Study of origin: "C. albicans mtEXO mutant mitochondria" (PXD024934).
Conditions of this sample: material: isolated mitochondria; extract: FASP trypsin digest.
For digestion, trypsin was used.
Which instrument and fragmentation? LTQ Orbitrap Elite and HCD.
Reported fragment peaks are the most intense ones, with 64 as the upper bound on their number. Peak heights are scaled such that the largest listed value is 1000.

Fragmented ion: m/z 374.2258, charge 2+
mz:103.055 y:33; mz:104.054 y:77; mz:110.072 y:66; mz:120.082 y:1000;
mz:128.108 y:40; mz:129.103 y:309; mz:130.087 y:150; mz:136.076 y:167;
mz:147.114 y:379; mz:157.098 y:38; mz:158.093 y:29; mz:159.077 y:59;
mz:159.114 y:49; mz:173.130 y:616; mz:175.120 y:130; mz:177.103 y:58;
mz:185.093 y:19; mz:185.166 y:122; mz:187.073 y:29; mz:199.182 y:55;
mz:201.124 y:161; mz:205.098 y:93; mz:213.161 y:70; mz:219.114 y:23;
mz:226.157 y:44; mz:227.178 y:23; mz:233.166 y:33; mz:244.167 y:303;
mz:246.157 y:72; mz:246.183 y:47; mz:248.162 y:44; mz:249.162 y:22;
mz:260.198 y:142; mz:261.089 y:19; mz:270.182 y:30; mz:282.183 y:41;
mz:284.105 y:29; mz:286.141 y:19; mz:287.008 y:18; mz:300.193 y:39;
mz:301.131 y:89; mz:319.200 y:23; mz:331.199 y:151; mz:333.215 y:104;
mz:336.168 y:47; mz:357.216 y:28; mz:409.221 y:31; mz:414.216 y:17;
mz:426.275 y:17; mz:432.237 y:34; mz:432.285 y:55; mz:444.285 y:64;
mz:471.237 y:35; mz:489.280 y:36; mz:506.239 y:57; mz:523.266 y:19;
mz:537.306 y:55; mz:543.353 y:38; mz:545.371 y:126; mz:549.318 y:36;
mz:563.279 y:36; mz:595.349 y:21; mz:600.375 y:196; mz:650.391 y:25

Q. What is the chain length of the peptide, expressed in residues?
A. 7 amino acid residues.

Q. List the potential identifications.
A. FGVISPK, 99%

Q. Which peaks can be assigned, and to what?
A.
imm(F)	120.082
y1-H2O	129.103
y1-NH3	130.087
y1	147.114
internal GV	157.098
internal IS-CO	173.130
a2	177.103
internal SP	185.093
internal VI-CO	185.166
internal IS	201.124
b2	205.098
internal VI	213.161
y2-H2O	226.157
y2	244.167
internal GVI	270.182
internal VIS-H2O	282.183
internal VIS	300.193
y3	331.199
internal GVIS	357.216
y4-H2O	426.275
y4	444.285
y5	543.353
y6	600.375

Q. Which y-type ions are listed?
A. y1, y2, y3, y4, y5 and y6.

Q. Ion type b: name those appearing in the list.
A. b2.